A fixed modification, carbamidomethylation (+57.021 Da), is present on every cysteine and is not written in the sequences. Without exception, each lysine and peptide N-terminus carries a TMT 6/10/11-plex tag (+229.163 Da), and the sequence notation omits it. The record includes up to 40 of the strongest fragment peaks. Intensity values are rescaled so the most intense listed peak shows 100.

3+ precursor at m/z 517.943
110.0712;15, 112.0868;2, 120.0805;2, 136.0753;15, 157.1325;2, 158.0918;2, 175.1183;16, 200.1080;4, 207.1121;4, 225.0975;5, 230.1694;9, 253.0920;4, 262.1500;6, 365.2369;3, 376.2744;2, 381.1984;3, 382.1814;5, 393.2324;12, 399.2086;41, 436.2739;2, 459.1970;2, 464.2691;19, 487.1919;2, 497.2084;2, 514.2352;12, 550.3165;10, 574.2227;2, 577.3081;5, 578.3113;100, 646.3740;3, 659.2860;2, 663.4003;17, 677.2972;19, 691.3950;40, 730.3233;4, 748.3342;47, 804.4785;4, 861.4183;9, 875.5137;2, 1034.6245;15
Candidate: YANIIAYDHSR - confident
Mods: only the fixed ones | Chemical formula: C67[13C]4H107N18[15N]O20 | Explained intensity: 92% | Backbone bonds with an ion: 10 of 10 | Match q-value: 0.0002 | Protein's organism: Nematostella vectensis | Stretches of unproven order: none
Assignments:
mz,ion
175.1183,y1 +R
262.1500,y2 +S
399.2086,y3 +H
200.1080,y3^2
514.2352,y4 +D
677.2972,y5 +Y
748.3342,y6 +A
861.4183,y7 +I
393.2324,b1 +Y
464.2691,b2 +A
578.3113,b3 +N
691.3950,b4 +I
804.4785,b5 +I
875.5137,b6 +A
158.0918,y1-NH3
381.1984,y3-H2O
382.1814,y3-NH3
497.2084,y4-NH3
659.2860,y5-H2O
730.3233,y6-H2O
365.2369,a1
436.2739,a2
550.3165,a3
663.4003,a4
225.0975,HS internal
253.0920,DH internal
487.1919,AYDH internal
110.0712,Imm-H
112.0868,Imm-R-NH3
136.0753,Imm-Y
230.1694,whole tag

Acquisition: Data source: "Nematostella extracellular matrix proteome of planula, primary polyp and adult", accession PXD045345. The biological material was derived from Nematostella vectensis. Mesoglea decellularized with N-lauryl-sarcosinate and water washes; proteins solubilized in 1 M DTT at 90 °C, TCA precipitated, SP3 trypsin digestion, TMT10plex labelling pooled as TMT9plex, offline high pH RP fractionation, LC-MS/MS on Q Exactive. The sample: material: decellularized mesoglea (extracellular matrix). The protease here was trypsin. The peptides were measured on Q Exactive.